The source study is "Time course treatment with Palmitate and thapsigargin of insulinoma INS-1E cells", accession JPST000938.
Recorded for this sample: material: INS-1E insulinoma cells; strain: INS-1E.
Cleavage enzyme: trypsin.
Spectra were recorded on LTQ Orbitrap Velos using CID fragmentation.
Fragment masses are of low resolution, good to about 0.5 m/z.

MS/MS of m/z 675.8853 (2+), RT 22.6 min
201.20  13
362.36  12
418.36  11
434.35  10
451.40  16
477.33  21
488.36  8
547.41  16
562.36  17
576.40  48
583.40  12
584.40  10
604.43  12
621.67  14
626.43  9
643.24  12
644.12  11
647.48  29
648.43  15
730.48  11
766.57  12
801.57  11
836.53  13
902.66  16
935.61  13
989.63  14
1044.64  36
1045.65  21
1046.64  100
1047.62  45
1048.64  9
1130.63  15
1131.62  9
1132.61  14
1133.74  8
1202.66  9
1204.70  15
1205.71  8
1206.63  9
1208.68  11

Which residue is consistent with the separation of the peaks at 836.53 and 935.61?
The residue mass of valine (V) is 99.07, which matches the gap of 99.08.

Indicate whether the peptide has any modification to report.
Yes. What should be reported: an iTRAQ 8-plex tag on the N-terminus.

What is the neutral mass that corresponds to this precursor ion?
Multiplying (m/z − 1.00728) by 2 gives a neutral mass of 1349.756 Da.

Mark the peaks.
m/z 362.36: b(1)
m/z 604.43: b(4)-17
m/z 626.43: y(5)-17
m/z 730.48: y(6)
m/z 801.57: y(7)
m/z 836.53: b(6)
m/z 902.66: y(8)
m/z 935.61: b(7)
m/z 989.63: y(9)

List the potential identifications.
{"[iTRAQ8plex]-GSTASQVLQR": 0.99}

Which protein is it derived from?
Solute carrier family 25 member 3 (Slc25a3, P16036, Rattus norvegicus), residues 290 to 299.

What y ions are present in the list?
y6, y7, y8 and y9.

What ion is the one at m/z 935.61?
Identity of m/z 935.61: b(7) - the first 7 residues (GSTASQV), charge 1+.

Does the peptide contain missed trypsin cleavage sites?
No missed sites.